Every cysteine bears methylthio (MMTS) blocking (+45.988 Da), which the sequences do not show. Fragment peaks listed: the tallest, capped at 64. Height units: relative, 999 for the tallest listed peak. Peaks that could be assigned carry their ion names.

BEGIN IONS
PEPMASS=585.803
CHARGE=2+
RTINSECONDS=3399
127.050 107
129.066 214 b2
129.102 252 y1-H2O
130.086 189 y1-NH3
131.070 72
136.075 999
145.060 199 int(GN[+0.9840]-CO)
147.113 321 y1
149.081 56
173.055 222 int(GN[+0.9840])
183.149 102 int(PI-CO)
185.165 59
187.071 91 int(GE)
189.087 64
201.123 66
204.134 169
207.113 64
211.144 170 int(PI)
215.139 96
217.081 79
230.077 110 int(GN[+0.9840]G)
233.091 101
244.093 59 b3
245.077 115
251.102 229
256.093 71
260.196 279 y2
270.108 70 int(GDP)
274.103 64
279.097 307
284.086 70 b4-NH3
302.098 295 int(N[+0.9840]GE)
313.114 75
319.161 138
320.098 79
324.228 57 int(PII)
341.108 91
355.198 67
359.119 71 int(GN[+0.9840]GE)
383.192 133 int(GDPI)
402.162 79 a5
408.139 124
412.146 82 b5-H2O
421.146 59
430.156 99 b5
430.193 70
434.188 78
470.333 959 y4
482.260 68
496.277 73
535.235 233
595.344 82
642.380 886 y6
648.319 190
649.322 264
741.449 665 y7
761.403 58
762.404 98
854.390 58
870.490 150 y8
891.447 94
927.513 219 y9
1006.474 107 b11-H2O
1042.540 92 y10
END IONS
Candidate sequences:
- AGN[+0.9840]GEVGDPIIK	99%
Modifications: deamidation on N3
Monoisotopic mass: 1169.5928 Da
Protein match: ARID domain-containing protein (AXG93_1962s1690, A0A176WG42)
Species: Marchantia polymorpha

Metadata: Biological source: Marchantia polymorpha. Proteins were digested with trypsin. MS instrument: Orbitrap Exploris 480 | fragmentation: HCD.